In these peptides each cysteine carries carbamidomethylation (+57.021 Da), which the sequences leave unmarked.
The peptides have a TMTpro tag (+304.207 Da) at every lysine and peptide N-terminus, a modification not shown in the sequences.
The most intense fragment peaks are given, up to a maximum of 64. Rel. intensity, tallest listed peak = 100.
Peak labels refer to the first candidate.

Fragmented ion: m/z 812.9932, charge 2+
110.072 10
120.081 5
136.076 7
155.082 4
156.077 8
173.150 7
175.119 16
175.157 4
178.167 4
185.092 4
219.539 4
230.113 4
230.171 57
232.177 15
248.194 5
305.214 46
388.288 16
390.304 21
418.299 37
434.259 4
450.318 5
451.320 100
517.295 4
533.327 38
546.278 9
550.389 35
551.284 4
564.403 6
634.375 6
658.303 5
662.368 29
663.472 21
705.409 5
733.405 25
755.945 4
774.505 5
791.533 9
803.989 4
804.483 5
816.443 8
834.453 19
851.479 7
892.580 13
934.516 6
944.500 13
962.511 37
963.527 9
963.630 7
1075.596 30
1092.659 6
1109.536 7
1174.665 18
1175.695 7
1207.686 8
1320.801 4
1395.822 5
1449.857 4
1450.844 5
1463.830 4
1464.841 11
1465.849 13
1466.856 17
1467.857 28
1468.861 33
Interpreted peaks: 230.11: internal TQ, 305.21: tag ion, 390.30: a(1), 418.30: b(1), 451.32: y(1), 533.33: b(2), 550.39: y(2), 634.38: a(3), 662.37: b(3), 663.47: y(3), 705.41: a(4), 733.41: b(4), 774.51: y(4)-NH3, 791.53: y(4), 803.99: parent-H2O^2, 804.48: parent-NH3^2, 816.44: b(5)-H2O, 834.45: b(5), 892.58: y(5), 934.52: a(6), 944.50: b(6)-H2O, 962.51: b(6), 1075.60: b(7), 1092.66: y(7), 1174.67: b(8), 1207.69: y(8)
Shortlist: {"IDEATQLVK": "almost certain"}
Mods: only the fixed ones | Calculated monoisotopic mass: 1623.9693 Da | Backbone bonds with an ion: 8 of 8 | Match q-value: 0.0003

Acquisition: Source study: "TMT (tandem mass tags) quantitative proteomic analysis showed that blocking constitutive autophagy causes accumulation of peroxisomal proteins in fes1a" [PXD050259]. In terms of species, the sample is from Arabidopsis thaliana. Sample details: material: seedlings; medium: MS solid medium. Digestion enzyme: trypsin. How were the spectra acquired? On Q Exactive HF, using HCD.